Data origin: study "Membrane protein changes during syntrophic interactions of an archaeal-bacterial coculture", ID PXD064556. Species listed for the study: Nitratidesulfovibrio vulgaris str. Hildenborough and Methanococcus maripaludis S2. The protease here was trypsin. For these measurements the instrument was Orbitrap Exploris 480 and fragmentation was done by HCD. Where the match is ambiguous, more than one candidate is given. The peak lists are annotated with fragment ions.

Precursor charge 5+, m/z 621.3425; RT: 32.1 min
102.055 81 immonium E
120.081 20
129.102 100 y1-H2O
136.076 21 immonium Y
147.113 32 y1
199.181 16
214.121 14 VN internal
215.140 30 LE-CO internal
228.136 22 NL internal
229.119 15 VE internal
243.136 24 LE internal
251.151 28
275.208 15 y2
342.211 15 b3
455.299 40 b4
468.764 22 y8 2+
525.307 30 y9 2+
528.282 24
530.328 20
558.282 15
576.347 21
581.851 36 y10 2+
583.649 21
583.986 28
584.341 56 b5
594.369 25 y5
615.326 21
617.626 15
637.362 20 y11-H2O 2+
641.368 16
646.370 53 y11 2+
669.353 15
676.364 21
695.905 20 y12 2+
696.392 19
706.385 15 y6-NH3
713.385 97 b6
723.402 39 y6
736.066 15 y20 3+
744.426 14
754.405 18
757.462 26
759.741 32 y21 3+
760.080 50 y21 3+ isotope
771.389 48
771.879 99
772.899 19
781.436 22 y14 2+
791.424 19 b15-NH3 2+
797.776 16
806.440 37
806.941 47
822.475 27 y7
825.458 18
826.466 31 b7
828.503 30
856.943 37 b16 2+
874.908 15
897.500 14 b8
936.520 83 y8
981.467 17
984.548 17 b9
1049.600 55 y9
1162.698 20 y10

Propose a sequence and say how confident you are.
KVNLEELASKVNESGNVEIINVEYGVKK (very high, 99%)

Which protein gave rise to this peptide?
tRNA pseudouridine synthase Pus10 (pus10, Q6M124, Methanococcus maripaludis), residues 314 to 341.

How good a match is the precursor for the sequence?
Taking 621.3394 as the calculated m/z, the error equals +4.9 ppm.

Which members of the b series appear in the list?
b3, b4, b5, b6, b7, b8, b9 and b16.